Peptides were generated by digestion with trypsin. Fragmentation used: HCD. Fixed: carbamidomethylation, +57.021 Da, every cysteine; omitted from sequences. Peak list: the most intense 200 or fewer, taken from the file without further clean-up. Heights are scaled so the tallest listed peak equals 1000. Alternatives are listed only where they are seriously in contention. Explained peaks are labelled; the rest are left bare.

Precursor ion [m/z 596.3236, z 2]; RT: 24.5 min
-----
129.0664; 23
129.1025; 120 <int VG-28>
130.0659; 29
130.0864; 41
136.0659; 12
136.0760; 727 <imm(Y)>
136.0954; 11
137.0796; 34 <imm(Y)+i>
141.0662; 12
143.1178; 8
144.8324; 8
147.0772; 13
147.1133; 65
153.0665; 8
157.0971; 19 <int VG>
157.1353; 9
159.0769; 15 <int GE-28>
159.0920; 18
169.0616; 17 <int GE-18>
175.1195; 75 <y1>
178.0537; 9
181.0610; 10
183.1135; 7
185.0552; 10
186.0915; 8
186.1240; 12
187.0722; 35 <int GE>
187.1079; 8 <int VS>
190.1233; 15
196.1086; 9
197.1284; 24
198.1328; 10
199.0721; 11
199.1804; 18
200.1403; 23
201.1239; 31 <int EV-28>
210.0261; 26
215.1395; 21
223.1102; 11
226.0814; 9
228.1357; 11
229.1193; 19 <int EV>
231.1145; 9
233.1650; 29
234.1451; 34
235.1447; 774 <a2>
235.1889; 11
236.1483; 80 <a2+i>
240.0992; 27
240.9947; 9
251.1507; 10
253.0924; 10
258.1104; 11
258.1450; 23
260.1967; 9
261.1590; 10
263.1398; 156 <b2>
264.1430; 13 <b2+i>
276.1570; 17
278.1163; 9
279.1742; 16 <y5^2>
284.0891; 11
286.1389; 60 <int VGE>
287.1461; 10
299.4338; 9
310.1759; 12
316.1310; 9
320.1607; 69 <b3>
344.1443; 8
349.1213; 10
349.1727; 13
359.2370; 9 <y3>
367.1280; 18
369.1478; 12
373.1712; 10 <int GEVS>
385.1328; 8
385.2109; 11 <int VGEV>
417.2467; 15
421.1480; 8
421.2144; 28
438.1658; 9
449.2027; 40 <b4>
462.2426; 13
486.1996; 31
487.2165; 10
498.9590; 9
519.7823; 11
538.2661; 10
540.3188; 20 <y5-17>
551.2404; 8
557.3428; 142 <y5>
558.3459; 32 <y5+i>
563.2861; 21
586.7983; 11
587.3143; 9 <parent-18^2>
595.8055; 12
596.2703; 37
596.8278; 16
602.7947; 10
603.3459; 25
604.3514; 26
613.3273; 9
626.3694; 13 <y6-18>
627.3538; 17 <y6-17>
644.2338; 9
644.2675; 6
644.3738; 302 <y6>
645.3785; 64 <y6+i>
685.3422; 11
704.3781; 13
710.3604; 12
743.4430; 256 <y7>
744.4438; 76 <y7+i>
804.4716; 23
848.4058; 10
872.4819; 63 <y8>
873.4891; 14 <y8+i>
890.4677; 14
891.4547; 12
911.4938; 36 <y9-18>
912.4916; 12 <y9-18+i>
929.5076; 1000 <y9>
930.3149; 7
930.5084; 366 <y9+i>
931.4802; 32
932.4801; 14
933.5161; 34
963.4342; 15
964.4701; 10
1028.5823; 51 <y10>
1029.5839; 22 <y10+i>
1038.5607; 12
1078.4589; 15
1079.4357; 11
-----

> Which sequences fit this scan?
YVGEVSPTALR 0.99

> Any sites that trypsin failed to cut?
Zero missed sites.

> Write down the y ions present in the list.
y1, y3, y5, y6, y7, y8, y9 and y10.